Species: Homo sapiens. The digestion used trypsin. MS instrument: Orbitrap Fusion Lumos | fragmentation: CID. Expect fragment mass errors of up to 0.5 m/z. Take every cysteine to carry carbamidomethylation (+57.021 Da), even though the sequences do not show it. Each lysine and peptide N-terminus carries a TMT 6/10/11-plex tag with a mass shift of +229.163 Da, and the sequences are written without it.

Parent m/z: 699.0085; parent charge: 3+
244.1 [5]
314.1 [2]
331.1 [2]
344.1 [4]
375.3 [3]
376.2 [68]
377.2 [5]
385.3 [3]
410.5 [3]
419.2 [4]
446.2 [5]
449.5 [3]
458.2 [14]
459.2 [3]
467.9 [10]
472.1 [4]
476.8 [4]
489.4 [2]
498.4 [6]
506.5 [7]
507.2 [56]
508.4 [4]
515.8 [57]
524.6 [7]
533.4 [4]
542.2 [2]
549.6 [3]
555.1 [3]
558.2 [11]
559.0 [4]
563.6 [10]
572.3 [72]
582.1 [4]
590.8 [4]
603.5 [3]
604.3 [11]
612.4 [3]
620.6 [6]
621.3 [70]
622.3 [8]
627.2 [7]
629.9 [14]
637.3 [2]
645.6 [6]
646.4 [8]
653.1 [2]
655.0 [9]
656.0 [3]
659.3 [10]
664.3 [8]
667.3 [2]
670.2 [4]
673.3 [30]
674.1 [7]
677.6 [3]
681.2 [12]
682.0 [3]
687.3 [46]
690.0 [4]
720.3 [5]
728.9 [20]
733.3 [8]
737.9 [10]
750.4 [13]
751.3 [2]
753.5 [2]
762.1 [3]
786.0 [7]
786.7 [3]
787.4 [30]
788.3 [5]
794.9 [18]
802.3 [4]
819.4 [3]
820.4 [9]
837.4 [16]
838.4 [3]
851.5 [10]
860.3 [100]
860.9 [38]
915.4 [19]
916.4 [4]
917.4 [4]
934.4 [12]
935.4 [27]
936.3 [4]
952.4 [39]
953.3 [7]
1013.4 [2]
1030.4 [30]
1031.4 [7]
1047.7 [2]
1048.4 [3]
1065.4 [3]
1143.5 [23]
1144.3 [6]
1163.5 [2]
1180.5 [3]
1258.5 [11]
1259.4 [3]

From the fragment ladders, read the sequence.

For the precursor at m/z 699.0085 in charge state 3+, the neutral mass is 2094.004 Da.

The y ladder begins at 19.018 (water plus a proton) and is read from the C-terminus:
y1 376.2: +357.2 = K(+229.16)
y2 507.2: +131.0 = M
y3 621.3: +114.1 = N
y4 750.4: +129.1 = E
y5 837.4: +87.0 = S
y6 952.4: +115.0 = D
y7 1065.4: +113.0 = L/I
y8 1180.5: +115.1 = D
Last y ion to whole peptide (MH+): 914.5 = a gap of unknown composition

Starting from a proton (1.007), the b series reads from the N-terminus:
b1 344.1: +343.1 = N with the terminal +229.16
b2 458.2: +114.1 = N
b4 659.3: +201.1 = a gap that could be N + S
b5 787.4: +128.1 = Q
b6 915.4: +128.0 = Q
b7 1030.4: +115.0 = D
b8 1143.5: +113.1 = L/I
b9 1258.5: +115.0 = D

Result: NN[201.1]QQDLDSENMK, incomplete where a mass is shown. Any L could be I.

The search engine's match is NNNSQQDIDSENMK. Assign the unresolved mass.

201.1 Da is NS, whose residues add up to 201.075.
Peptide mass: 2094.005 Da (calculated).

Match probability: 0.99
Ion assignments: 376.2 -> y1, 507.2 -> y2, 621.3 -> y3, 750.4 -> y4, 837.4 -> y5, 952.4 -> y6, 1065.4 -> y7, 533.4 -> y7^2+, 1180.5 -> y8, 590.8 -> y8^2+, 655.0 -> y9^2+, 344.1 -> b1, 458.2 -> b2, 659.3 -> b4, 787.4 -> b5, 915.4 -> b6, 1030.4 -> b7, 515.8 -> b7^2+, 1143.5 -> b8, 1258.5 -> b9, 629.9 -> b9^2+, 673.3 -> b10^2+, 737.9 -> b11^2+, 794.9 -> b12^2+, 860.3 -> b13^2+, 604.3 -> y3-NH3, 733.3 -> y4-NH3, 820.4 -> y5-NH3, 934.4 -> y6-H2O, 935.4 -> y6-NH3, 728.9 -> b11-H2O^2+, 851.5 -> b13-H2O^2+, 572.3 -> b8^2+ or b3, 377.2 -> y1 iso1, 459.2 -> b2 iso1, 508.4 -> y2 iso1, 622.3 -> y3 iso1, 751.3 -> y4 iso1, 788.3 -> b5 iso1, 838.4 -> y5 iso1, 916.4 -> b6 iso1, 936.3 -> y6-NH3 iso1, 953.3 -> y6 iso1, 1031.4 -> b7 iso1, 1144.3 -> b8 iso1, 1259.4 -> b9 iso1